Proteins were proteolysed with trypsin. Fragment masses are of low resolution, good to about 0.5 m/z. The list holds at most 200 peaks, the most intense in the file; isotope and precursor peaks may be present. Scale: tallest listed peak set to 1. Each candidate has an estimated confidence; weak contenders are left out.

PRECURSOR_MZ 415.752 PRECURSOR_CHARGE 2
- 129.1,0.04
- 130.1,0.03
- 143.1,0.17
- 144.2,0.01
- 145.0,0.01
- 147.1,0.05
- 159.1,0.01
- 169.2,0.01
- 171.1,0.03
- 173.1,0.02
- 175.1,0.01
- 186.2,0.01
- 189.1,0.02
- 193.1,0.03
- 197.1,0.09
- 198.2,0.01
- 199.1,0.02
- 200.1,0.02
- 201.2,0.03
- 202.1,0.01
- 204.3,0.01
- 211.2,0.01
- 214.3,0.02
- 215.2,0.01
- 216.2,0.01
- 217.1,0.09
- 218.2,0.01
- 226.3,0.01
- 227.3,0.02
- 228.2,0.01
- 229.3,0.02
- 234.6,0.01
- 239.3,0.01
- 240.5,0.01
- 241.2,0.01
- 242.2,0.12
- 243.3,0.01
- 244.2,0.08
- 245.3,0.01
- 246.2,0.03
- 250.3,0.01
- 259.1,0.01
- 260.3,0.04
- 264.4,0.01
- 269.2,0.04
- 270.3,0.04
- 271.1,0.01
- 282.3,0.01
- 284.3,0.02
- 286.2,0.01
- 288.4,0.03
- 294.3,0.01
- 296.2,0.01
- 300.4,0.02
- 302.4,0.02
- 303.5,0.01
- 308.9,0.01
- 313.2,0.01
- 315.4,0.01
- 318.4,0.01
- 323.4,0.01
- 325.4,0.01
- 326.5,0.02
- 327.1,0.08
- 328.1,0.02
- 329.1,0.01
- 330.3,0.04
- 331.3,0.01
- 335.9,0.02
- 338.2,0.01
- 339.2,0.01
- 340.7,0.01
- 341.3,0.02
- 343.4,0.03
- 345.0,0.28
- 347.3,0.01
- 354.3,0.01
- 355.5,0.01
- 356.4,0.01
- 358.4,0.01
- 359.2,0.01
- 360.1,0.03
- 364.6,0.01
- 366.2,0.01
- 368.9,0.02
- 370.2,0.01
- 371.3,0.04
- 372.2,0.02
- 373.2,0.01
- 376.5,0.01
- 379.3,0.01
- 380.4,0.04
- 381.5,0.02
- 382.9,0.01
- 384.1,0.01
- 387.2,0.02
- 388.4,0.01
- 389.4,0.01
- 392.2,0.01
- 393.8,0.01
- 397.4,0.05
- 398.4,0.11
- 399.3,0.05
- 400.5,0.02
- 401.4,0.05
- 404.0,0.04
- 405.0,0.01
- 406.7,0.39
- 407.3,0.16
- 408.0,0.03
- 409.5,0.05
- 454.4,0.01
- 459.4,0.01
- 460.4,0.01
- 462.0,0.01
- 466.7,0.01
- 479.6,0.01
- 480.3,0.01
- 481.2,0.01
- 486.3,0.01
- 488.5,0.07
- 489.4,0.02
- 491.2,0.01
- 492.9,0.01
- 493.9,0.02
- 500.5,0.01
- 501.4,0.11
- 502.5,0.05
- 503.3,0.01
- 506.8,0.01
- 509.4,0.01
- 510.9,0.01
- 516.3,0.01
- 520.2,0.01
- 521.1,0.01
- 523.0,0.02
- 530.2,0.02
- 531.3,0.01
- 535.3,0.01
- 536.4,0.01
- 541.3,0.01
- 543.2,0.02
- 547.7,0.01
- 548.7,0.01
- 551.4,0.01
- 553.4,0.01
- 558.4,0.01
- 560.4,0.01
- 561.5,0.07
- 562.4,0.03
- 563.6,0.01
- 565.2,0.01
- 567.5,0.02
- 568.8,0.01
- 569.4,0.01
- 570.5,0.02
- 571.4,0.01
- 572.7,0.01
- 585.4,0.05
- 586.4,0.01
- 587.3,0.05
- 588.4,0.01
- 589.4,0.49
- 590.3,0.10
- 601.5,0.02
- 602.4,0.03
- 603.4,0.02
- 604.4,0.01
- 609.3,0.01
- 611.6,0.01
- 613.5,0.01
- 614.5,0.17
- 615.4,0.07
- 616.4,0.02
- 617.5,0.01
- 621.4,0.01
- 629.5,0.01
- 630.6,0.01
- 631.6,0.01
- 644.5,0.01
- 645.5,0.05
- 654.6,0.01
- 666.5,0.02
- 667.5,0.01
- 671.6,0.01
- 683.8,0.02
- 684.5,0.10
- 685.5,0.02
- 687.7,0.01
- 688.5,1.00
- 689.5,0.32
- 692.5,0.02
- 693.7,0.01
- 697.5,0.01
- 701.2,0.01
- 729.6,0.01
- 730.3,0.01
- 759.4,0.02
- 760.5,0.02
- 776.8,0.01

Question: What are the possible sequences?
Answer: AAVTELVK (98%)

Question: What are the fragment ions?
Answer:
y1-H2O: 129.1
b2: 143.1
y1: 147.1
a3: 214.3
y2-NH3: 229.3
b3: 242.2
y2: 246.2
y6^2: 345.0
precursor-H2O^2: 406.7
y4: 488.5
y4 M+1: 489.4
b6: 585.4
b6 M+1: 586.4
y5: 589.4
y5 M+1: 590.3
b7: 684.5
b7 M+1: 685.5
y6: 688.5
y6 M+1: 689.5
y7: 759.4

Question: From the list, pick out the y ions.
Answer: y1, y2, y4, y5, y6 and y7.

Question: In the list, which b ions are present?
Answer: b2, b3, b6 and b7.